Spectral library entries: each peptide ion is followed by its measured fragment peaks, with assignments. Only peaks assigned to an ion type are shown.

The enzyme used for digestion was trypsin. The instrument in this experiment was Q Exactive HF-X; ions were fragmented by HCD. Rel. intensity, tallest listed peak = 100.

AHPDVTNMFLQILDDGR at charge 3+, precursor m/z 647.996
101.072	14	Q immonium
104.054	28	M immonium
120.082	100	F immonium
175.121	5	y1+
209.105	20	b2+
232.143	43	y2+
233.168	4	int. FL-CO
242.152	19	int. LQ
261.163	4	int. FL
312.159	6	int. PDV
347.169	25	y3+
399.716	9	y7-H2O++
433.701	10	b8++
462.199	37	y4+
507.235	12	b9++
520.258	7	b5+
575.285	78	y5+
603.297	4	b6-H2O+
658.295	7	int. PDVTNM
688.371	57	y6+
717.335	6	b7-H2O+
735.352	37	b7+
798.416	8	y7-H2O+
799.406	24	y7-NH3+
816.432	44	y7+
866.392	60	b8+
929.513	29	y8+
985.466	5	a9+
1013.465	41	b9+
1076.581	8	y9+
1126.546	8	b10+
1254.601	7	b11+
Reliability: 99%